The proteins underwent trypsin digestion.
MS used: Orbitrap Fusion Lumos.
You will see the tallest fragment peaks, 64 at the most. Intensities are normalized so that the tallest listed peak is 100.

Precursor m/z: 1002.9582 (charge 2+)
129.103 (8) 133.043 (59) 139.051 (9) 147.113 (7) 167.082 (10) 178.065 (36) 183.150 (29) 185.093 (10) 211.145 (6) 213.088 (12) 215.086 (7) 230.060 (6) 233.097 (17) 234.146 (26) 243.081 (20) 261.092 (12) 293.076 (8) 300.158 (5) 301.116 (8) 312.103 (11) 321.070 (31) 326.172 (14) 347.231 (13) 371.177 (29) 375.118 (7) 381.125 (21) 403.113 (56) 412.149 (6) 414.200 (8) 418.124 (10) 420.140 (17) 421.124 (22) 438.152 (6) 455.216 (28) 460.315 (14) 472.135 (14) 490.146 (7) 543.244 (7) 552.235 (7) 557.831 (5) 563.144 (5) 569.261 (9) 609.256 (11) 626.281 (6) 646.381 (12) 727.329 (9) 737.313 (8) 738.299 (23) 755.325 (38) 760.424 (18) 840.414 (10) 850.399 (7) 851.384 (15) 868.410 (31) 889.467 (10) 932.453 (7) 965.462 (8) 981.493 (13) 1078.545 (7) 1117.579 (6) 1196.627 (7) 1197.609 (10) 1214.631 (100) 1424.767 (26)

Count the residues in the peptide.
It has 17 residues.

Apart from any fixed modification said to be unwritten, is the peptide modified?
The answer is yes: carbamidomethylation on C3 and carbamidomethylation on C4.

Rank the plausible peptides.
EMC[Carbamidomethyl]C[Carbamidomethyl]PIPDLENGEIISK (prob. 0.99)

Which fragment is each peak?
1214.63 y11; 133.04 Imm-C(cam); 403.11 b3-H2O; 371.18 internal C[Carbamidomethyl]PI; 455.22 internal PDLE; 1424.77 y13; 234.15 y2; 421.12 b3; 243.08 b2-H2O; 760.42 y7; 233.10 a2; 326.17 internal IPD; 460.32 y4; 347.23 y3; 261.09 b2; 646.38 y6; 418.12 internal C[Carbamidomethyl]C[Carbamidomethyl]P; 1197.61 y11-NH3; 889.47 y8; 569.26 internal PDLEN; 414.20 internal LENG; 301.12 internal ENG; 129.10 y1-H2O; 1196.63 y11-H2O; 147.11 y1; 1117.58 y10; 626.28 internal PDLENG; 563.14 b4-H2O; 300.16 internal GEI